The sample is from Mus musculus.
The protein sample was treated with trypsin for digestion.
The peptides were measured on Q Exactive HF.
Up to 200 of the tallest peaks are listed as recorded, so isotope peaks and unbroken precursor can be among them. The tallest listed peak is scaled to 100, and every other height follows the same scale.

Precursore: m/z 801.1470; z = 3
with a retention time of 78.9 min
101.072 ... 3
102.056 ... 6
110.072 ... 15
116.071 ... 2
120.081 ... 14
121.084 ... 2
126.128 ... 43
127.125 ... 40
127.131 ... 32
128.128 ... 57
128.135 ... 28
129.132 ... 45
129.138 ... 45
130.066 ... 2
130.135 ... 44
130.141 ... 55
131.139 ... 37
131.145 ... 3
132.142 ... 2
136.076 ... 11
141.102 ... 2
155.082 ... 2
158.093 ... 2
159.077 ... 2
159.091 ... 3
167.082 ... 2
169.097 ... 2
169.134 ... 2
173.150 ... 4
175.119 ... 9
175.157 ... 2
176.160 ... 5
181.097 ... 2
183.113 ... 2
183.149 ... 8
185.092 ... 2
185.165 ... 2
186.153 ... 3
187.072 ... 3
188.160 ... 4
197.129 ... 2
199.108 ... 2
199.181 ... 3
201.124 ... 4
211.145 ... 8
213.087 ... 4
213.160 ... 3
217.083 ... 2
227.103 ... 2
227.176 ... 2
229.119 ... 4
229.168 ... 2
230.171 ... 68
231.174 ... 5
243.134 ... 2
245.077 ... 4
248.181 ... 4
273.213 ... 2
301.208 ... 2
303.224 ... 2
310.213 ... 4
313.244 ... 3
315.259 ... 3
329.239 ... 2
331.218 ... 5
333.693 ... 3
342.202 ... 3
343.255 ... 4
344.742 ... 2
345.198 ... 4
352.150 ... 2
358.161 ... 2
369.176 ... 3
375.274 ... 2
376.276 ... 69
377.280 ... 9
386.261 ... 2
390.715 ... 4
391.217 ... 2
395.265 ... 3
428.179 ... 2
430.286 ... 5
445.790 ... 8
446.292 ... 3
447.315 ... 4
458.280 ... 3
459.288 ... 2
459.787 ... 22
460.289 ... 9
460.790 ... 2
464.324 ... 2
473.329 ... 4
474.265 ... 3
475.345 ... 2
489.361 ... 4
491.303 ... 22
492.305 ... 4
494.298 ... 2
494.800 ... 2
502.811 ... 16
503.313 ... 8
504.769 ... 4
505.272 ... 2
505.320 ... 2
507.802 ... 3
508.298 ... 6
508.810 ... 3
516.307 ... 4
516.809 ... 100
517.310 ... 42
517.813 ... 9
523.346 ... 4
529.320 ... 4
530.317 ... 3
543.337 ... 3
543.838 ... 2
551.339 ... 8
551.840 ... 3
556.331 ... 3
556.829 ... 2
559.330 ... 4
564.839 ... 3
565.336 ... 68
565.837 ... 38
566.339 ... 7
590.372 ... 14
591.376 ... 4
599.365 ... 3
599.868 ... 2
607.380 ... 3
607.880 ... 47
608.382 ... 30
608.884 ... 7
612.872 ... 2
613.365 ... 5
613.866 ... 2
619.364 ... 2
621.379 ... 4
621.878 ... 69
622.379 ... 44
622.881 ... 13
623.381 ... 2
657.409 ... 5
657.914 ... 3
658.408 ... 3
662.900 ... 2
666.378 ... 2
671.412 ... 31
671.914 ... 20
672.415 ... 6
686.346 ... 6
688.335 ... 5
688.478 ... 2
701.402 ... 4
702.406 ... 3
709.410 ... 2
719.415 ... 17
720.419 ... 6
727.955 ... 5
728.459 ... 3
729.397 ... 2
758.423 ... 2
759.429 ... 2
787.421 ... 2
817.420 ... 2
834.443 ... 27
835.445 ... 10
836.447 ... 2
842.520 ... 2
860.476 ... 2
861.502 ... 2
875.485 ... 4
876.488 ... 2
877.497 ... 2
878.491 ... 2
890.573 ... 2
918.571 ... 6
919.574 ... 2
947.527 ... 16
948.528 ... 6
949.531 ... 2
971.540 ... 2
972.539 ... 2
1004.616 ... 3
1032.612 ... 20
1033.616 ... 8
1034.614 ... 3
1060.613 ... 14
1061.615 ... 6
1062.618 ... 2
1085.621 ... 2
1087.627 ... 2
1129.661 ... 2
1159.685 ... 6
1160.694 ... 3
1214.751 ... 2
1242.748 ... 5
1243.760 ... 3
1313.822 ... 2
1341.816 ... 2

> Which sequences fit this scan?
[TMT6plex]-TK[TMT6plex]TENPLVLIDEVDK[TMT6plex]
Conf.: 99%

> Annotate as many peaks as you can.
102.056 (imm. E) | 126.128 (reporter ion) | 127.125 (reporter ion) | 127.131 (reporter ion) | 128.128 (reporter ion) | 128.135 (reporter ion) | 129.132 (reporter ion) | 129.138 (reporter ion) | 130.135 (reporter ion) | 130.141 (reporter ion) | 131.139 (reporter ion) | 131.145 (reporter ion) | 132.142 (reporter ion M+1) | 183.149 (int. PL-CO) | 185.165 (int. LV-CO) | 199.181 (int. LI-CO) | 201.124 (int. ID-CO) | 211.145 (int. PL) | 213.160 (int. LV) | 217.083 (int. DE-CO) | 227.176 (int. LI) | 229.119 (int. ID) | 230.171 (cleaved tag) | 231.174 (cleaved tag M+1) | 245.077 (int. DE) | 303.224 (a1) | 310.213 (int. PLV) | 331.218 (b1) | 342.202 (int. LID) | 344.742 (b2(2+)) | 358.161 (int. IDE) | 376.276 (y1) | 377.280 (y1 M+1) | 386.261 (b3-H2O(2+)) | 395.265 (b3(2+)) | 459.787 (b4(2+)) | 460.289 (b4(2+) M+1) | 460.790 (b4(2+) M+2) | 474.265 (y6(2+)) | 491.303 (y2) | 492.305 (y2 M+1) | 507.802 (b5-H2O(2+)) | 508.298 (b5-NH3(2+)) | 516.809 (b5(2+)) | 517.310 (b5(2+) M+1) | 517.813 (b5(2+) M+2) | 556.331 (b6-H2O(2+)) | 556.829 (b6-H2O(2+) M+1) | 565.336 (b6(2+)) | 565.837 (b6(2+) M+1) | 566.339 (b6(2+) M+2) | 590.372 (y3) | 591.376 (y3 M+1) | 612.872 (b7-H2O(2+)) | 613.365 (b7-NH3(2+)) | 613.866 (b7-NH3(2+) M+1) | 621.878 (b7(2+)) | 622.379 (b7(2+) M+1) | 622.881 (b7(2+) M+2) | 623.381 (b7(2+) M+3) | 662.900 (b8-NH3(2+)) | 671.412 (b8(2+)) | 671.914 (b8(2+) M+1) | 672.415 (b8(2+) M+2) | 688.478 (b2) | 701.402 (y4-H2O) | 702.406 (y4-H2O M+1) | 719.415 (y4) | 720.419 (y4 M+1) | 727.955 (b9(2+)) | 728.459 (b9(2+) M+1) | 817.420 (y5-NH3) | 834.443 (y5) | 835.445 (y5 M+1) | 836.447 (y5 M+2) | 890.573 (a4) | 918.571 (b4) | 919.574 (b4 M+1) | 947.527 (y6) | 948.528 (y6 M+1) | 949.531 (y6 M+2) | 1004.616 (a5) | 1032.612 (b5) | 1033.616 (b5 M+1) | 1034.614 (b5 M+2) | 1060.613 (y7) | 1061.615 (y7 M+1) | 1062.618 (y7 M+2) | 1129.661 (b6) | 1159.685 (y8) | 1160.694 (y8 M+1) | 1214.751 (a7) | 1242.748 (b7) | 1243.760 (b7 M+1) | 1313.822 (a8) | 1341.816 (b8)

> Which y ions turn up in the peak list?
y1, y2, y3, y4, y5, y6, y7 and y8.

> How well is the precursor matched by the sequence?
Theoretical m/z 801.1434; mass error +4.5 ppm.